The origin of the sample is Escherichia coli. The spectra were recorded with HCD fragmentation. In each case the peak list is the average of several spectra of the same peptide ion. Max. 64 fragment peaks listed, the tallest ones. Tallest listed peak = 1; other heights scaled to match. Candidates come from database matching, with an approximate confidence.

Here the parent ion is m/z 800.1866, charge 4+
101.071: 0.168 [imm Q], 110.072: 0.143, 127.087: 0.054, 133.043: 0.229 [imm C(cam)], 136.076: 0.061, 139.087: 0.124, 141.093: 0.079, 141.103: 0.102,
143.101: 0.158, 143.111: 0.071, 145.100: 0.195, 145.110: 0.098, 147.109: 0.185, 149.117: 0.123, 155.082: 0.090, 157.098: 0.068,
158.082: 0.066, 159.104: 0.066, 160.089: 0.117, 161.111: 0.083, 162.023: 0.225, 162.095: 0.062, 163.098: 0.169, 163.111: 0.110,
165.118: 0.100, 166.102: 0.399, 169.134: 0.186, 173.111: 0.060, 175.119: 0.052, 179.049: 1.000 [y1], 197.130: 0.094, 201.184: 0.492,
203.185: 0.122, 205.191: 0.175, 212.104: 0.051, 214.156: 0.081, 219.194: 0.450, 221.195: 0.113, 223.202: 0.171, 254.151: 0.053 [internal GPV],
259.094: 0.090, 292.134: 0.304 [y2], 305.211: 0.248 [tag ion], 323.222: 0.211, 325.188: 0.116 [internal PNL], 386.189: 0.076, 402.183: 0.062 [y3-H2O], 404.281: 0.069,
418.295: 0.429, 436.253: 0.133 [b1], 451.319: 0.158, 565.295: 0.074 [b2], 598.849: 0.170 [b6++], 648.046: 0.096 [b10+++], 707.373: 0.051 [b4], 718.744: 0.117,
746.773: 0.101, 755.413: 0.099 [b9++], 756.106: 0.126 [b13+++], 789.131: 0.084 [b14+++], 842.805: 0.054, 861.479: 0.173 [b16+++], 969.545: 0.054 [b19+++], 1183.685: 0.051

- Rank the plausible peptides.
  * (itraq8)-MEAAGK(itraq8)PTDK(itraq8)PNLVC(cam)GPVQIC(cam) 99%